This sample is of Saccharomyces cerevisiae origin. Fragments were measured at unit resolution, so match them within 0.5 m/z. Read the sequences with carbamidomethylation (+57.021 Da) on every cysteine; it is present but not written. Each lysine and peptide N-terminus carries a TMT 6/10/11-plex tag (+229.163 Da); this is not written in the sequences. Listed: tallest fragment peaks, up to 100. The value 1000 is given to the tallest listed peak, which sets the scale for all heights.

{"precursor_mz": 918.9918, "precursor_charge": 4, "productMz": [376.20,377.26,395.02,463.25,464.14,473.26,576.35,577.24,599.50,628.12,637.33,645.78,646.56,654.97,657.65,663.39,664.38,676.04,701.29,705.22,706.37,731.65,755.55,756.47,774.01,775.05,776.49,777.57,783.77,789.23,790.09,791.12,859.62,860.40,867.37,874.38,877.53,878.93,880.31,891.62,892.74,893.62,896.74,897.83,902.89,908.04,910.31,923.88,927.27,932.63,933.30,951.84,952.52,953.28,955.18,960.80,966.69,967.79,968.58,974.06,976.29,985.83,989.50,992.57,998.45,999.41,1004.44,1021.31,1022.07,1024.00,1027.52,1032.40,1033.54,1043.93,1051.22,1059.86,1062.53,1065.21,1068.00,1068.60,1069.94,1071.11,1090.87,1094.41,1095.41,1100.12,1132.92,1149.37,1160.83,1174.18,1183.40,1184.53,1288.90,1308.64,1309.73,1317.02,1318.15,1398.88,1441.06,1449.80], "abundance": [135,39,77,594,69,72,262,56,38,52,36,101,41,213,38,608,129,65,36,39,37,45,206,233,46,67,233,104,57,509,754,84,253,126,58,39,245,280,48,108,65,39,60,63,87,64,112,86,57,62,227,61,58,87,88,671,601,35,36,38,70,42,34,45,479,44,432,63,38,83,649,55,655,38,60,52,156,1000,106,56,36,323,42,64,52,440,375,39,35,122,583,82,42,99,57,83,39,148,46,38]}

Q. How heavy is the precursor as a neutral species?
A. That works out to 3671.938 Da: (m/z − 1.00728) × 4.

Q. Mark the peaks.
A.
376.20  y_1
463.25  y_2
576.35  y_3
663.39  y_4
776.49  y_5
877.53  y_6
1308.64  y_10
654.97  y_10(2+)
1068.00  b_15(2+)
1132.92  b_16(2+)
755.55  b_16(3+)
1183.40  b_17(2+)
789.23  b_17(3+)
1317.02  b_20(2+)
1398.88  b_21(2+)
966.69  b_22(3+)
1004.44  b_23(3+)
1033.54  b_24(3+)
1071.11  b_25(3+)
1100.12  b_26(3+)
1174.18  b_17-H2O(2+)
377.26  y_1+i
464.14  y_2+i
577.24  y_3+i
664.38  y_4+i
777.57  y_5+i
1309.73  y_10+i

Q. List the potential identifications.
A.
1. KSDANCSEPLRYALAETPNGYTLSLSK: 99%

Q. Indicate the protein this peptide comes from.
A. Protein BTN2 (BTN2, P53286), residues 53 to 79.

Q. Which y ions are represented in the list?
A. y1, y2, y3, y4, y5, y6 and y10.

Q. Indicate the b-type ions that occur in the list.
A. b15, b16, b17, b20, b21, b22, b23, b24, b25 and b26.

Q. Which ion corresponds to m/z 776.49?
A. Ion y_5 is the peak at m/z 776.49: the last 5 residues (LSLSK), charge 1+.